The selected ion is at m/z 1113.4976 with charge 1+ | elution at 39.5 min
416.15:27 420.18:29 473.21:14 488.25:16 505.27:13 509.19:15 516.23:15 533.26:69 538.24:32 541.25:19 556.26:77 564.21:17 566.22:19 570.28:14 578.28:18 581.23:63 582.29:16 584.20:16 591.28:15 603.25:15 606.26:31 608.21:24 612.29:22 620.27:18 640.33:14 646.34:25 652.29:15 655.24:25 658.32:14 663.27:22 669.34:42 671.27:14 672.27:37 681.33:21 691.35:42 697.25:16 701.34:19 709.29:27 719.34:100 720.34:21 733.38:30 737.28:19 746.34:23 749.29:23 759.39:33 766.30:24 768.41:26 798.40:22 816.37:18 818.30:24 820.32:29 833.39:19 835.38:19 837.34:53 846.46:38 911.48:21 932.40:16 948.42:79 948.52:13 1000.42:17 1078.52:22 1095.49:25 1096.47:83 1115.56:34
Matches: {"IYAGQWNDF": "99%"}
Modifications: none; Calculated mass: 1112.4927 Da; Error: -2.1 ppm; Cleavages seen: 8 of 8; From protein: Collectin-12 (COLEC12, Q5KU26); Position in protein: 712-720; Protein's organism: Homo sapiens; Residues whose order the peaks leave open: none
Peak assignments:
int(WND)	416.15
int(YAGQ)	420.18
a5	505.27
b5-NH3	516.23
b5	533.26
y4-NH3	564.21
y4	581.23
a6	691.35
b6-H2O	701.34
y5	709.29
b6	719.34
b6 M+1	720.34
y6-NH3	749.29
y6	766.30
b7-NH3	816.37
y7-NH3	820.32
b7	833.39
y7	837.34
b8	948.42
y8	1000.42
precursor-H2O	1095.49
precursor-NH3	1096.47

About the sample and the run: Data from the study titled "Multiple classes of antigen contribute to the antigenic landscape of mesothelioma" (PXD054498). The biological material was derived from Homo sapiens. Protease: none. Instrument | Bruker Daltonics timsTOF series.